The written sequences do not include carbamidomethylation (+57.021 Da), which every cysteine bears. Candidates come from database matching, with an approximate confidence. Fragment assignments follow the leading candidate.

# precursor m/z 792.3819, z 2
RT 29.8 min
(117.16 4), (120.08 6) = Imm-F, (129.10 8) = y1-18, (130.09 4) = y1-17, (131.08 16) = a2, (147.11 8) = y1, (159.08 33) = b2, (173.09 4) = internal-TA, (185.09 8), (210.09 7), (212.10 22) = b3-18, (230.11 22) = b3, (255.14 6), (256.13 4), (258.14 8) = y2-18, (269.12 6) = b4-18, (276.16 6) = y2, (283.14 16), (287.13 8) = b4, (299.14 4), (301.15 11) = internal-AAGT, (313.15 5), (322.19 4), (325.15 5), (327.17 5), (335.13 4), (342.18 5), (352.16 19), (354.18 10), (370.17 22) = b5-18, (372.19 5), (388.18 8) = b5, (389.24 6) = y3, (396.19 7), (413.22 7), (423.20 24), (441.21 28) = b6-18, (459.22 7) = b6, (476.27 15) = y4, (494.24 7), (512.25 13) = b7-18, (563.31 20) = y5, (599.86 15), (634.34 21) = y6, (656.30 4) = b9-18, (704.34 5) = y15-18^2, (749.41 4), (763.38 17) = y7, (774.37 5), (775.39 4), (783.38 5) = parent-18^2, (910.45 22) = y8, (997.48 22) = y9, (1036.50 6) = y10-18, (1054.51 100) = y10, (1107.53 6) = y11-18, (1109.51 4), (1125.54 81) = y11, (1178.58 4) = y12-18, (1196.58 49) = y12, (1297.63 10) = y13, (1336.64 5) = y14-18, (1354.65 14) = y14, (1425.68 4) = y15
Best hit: SAAGTAAGSFEASSLEK
ID confidence: 99%
Other contenders: none found
Mods: none | Chemical formula: C66H106N18O27 | Calculated mass: 1582.7475 Da | Mass error: +1.1 ppm | Share of listed intensity explained: 78% | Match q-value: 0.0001 | Protein match: PCI domain-containing protein (TGGT1_207770, A0A125YVW7) | Species: Toxoplasma gondii | Order not fixed by the main ion series: S1-A2

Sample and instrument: The analysed material came from Toxoplasma gondii GT1. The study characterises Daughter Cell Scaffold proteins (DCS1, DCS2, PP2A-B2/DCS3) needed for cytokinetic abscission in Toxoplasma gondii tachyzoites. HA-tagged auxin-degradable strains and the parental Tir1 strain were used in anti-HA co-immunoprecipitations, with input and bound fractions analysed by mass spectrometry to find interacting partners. Experimental condition: material: tachyzoites. The peptides come from proteins digested with trypsin. The peptides were measured on Q Exactive.